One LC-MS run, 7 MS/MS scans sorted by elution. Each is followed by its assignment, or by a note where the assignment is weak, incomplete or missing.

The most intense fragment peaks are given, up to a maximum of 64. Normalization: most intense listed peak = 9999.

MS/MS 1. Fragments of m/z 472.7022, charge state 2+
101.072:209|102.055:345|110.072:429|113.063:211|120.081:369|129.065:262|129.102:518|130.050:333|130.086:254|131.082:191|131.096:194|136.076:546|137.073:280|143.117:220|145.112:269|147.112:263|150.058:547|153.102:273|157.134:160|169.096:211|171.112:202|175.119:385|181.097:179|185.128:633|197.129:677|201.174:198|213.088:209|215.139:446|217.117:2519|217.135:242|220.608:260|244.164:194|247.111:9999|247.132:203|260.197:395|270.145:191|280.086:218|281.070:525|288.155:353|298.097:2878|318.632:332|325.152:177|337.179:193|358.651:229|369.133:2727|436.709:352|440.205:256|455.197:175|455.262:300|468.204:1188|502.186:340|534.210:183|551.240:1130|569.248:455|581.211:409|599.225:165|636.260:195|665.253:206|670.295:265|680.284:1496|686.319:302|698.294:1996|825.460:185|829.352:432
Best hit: C(cam)HAVTEPM [0.99]
Bond coverage: 6 of 7
Neutral mass: 943.390 Da
Peptide ends: one end was not made by the enzyme
Order taken from the database: C1-H2
Labelled peaks:
101.072:209 [n/a]|102.055:345 [E immonium]|110.072:429 [H immonium]|113.063:211 [n/a]|120.081:369 [n/a]|129.065:262 [n/a]|129.102:518 [n/a]|130.050:333 [n/a]|130.086:254 [n/a]|131.082:191 [n/a]|131.096:194 [n/a]|136.076:546 [n/a]|137.073:280 [n/a]|143.117:220 [AV-CO internal]|145.112:269 [n/a]|147.112:263 [n/a]|150.058:547 [y1]|153.102:273 [n/a]|157.134:160 [n/a]|169.096:211 [n/a]|171.112:202 [AV internal]|175.119:385 [n/a]|181.097:179 [n/a]|185.128:633 [n/a]|197.129:677 [n/a]|201.174:198 [n/a]|213.088:209 [n/a]|215.139:446 [n/a]|217.117:2519 [n/a]|217.135:242 [n/a]|220.608:260 [n/a]|244.164:194 [n/a]|247.111:9999 [y2]|247.132:203 [n/a]|260.197:395 [n/a]|270.145:191 [n/a]|280.086:218 [b2-H2O]|281.070:525 [n/a]|288.155:353 [n/a]|298.097:2878 [b2]|318.632:332 [n/a]|325.152:177 [n/a]|337.179:193 [n/a]|358.651:229 [n/a]|369.133:2727 [b3]|436.709:352 [n/a]|440.205:256 [a4]|455.197:175 [n/a]|455.262:300 [n/a]|468.204:1188 [b4]|502.186:340 [n/a]|534.210:183 [n/a]|551.240:1130 [b5-H2O]|569.248:455 [b5]|581.211:409 [n/a]|599.225:165 [n/a]|636.260:195 [n/a]|665.253:206 [n/a]|670.295:265 [a6]|680.284:1496 [b6-H2O]|686.319:302 [n/a]|698.294:1996 [b6]|825.460:185 [n/a]|829.352:432 [n/a]

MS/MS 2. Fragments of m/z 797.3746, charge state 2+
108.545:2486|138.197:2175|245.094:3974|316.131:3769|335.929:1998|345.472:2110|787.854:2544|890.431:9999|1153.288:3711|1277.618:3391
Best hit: M(ox)PASQTAPASEYAPR as its M+1 isotope [0.60]
Neutral mass: 1592.735 Da (M+1 peak)
Labelled peaks:
108.545:2486 [n/a]|138.197:2175 [n/a]|245.094:3974 [b2]|316.131:3769 [b3]|335.929:1998 [n/a]|345.472:2110 [n/a]|787.854:2544 [parent-H2O²⁺]|890.431:9999 [y8]|1153.288:3711 [n/a]|1277.618:3391 [y12]

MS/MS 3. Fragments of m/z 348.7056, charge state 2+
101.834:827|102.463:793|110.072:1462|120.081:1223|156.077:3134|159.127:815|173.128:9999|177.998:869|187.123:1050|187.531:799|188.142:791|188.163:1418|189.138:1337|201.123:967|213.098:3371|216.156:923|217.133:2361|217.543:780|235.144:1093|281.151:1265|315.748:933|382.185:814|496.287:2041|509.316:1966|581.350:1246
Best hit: SIGLIGH [0.85]
Bond coverage: 3 of 6
Neutral mass: 695.397 Da
Peptide ends: one end was not made by the enzyme
Order taken from the database: S1-I2, G3-I5
Labelled peaks:
101.834:827 [n/a]|102.463:793 [n/a]|110.072:1462 [H immonium]|120.081:1223 [n/a]|156.077:3134 [y1]|159.127:815 [n/a]|173.128:9999 [a2]|177.998:869 [n/a]|187.123:1050 [n/a]|187.531:799 [n/a]|188.142:791 [n/a]|188.163:1418 [n/a]|189.138:1337 [n/a]|201.123:967 [b2]|213.098:3371 [y2]|216.156:923 [n/a]|217.133:2361 [n/a]|217.543:780 [n/a]|235.144:1093 [n/a]|281.151:1265 [n/a]|315.748:933 [n/a]|382.185:814 [n/a]|496.287:2041 [y5]|509.316:1966 [n/a]|581.350:1246 [n/a]

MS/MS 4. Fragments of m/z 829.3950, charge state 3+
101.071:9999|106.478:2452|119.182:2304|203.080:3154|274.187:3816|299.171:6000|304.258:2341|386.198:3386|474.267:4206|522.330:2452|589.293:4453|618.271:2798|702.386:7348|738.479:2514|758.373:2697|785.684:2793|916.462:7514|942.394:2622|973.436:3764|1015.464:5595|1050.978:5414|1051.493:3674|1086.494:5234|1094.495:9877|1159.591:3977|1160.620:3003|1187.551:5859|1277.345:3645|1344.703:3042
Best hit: LGQSAGQQSDHSMATADVIDAEVR [0.90]
Bond coverage: 9 of 23
Neutral mass: 2485.163 Da
Peptide ends: one end was not made by the enzyme
Order taken from the database: L1-Q3, G6-M13, A14-A16, D17-V18, A21-E22, V23-R24
Labelled peaks:
101.071:9999 [Q immonium]|106.478:2452 [n/a]|119.182:2304 [n/a]|203.080:3154 [n/a]|274.187:3816 [y2]|299.171:6000 [b3]|304.258:2341 [n/a]|386.198:3386 [b4]|474.267:4206 [y4]|522.330:2452 [n/a]|589.293:4453 [y5]|618.271:2798 [n/a]|702.386:7348 [y6]|738.479:2514 [n/a]|758.373:2697 [n/a]|785.684:2793 [n/a]|916.462:7514 [y8]|942.394:2622 [n/a]|973.436:3764 [n/a]|1015.464:5595 [y19²⁺]|1050.978:5414 [y20²⁺]|1051.493:3674 [n/a]|1086.494:5234 [n/a]|1094.495:9877 [y21²⁺]|1159.591:3977 [y11]|1160.620:3003 [n/a]|1187.551:5859 [n/a]|1277.345:3645 [n/a]|1344.703:3042 [n/a]

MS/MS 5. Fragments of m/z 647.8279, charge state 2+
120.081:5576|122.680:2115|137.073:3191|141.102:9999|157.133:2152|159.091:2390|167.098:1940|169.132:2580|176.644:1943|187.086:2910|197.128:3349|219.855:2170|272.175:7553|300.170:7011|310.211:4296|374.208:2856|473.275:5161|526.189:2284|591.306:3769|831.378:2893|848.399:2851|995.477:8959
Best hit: LWFQEGSNSVK [0.75]
Neutral mass: 1293.641 Da
Labelled peaks:
120.081:5576 [F immonium]|122.680:2115 [n/a]|137.073:3191 [n/a]|141.102:9999 [n/a]|157.133:2152 [n/a]|159.091:2390 [W immonium]|167.098:1940 [n/a]|169.132:2580 [n/a]|176.644:1943 [n/a]|187.086:2910 [n/a]|197.128:3349 [n/a]|219.855:2170 [n/a]|272.175:7553 [a2]|300.170:7011 [b2]|310.211:4296 [n/a]|374.208:2856 [n/a]|473.275:5161 [n/a]|526.189:2284 [n/a]|591.306:3769 [y6]|831.378:2893 [b7-NH3]|848.399:2851 [b7]|995.477:8959 [y9]

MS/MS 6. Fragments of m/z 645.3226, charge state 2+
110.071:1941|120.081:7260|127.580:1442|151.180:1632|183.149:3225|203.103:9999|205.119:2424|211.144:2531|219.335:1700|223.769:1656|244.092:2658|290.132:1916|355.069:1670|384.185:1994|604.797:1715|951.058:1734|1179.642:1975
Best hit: ENLPTGQIFSPS [0.70]
Neutral mass: 1288.631 Da
Labelled peaks:
110.071:1941 [n/a]|120.081:7260 [F immonium]|127.580:1442 [n/a]|151.180:1632 [n/a]|183.149:3225 [LP-CO internal]|203.103:9999 [y2]|205.119:2424 [n/a]|211.144:2531 [LP internal]|219.335:1700 [n/a]|223.769:1656 [n/a]|244.092:2658 [b2]|290.132:1916 [y3]|355.069:1670 [n/a]|384.185:1994 [PTGQ internal]|604.797:1715 [n/a]|951.058:1734 [n/a]|1179.642:1975 [n/a]

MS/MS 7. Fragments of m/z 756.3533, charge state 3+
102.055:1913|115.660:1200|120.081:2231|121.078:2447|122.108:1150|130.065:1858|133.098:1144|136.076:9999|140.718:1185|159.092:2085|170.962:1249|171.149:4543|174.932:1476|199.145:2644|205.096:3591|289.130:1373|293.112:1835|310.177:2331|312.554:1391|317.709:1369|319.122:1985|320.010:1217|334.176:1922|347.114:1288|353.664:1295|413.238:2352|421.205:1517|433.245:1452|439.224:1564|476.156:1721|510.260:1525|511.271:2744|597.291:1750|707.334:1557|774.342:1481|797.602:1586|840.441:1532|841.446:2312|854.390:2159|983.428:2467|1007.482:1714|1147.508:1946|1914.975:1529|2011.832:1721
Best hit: VVSFVC(cam)WELYEEQSAEYK as its M+1 isotope [0.99]
Bond coverage: 9 of 17
Neutral mass: 2266.038 Da (M+1 peak)
Order taken from the database: S3-F4, V5-E8, L9-Y10, E12-Q13, Y17-K18
Labelled peaks:
102.055:1913 [E immonium]|115.660:1200 [n/a]|120.081:2231 [F immonium]|121.078:2447 [n/a]|122.108:1150 [n/a]|130.065:1858 [n/a]|133.098:1144 [n/a]|136.076:9999 [Y immonium]|140.718:1185 [n/a]|159.092:2085 [W immonium]|170.962:1249 [n/a]|171.149:4543 [a2]|174.932:1476 [n/a]|199.145:2644 [b2]|205.096:3591 [n/a]|289.130:1373 [n/a]|293.112:1835 [YE internal]|310.177:2331 [y2]|312.554:1391 [n/a]|317.709:1369 [n/a]|319.122:1985 [n/a]|320.010:1217 [n/a]|334.176:1922 [VSF internal]|347.114:1288 [n/a]|353.664:1295 [n/a]|413.238:2352 [n/a]|421.205:1517 [y3-H2O]|433.245:1452 [b4]|439.224:1564 [y3]|476.156:1721 [n/a]|510.260:1525 [y4]|511.271:2744 [n/a]|597.291:1750 [y5]|707.334:1557 [y6-H2O]|774.342:1481 [n/a]|797.602:1586 [n/a]|840.441:1532 [n/a]|841.446:2312 [n/a]|854.390:2159 [y7]|983.428:2467 [y8]|1007.482:1714 [b8]|1147.508:1946 [n/a]|1914.975:1529 [n/a]|2011.832:1721 [n/a]

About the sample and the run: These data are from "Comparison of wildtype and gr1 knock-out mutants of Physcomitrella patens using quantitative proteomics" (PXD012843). Taxon: Physcomitrium patens. The proteins underwent trypsin digestion. Acquisition: HCD on Q Exactive.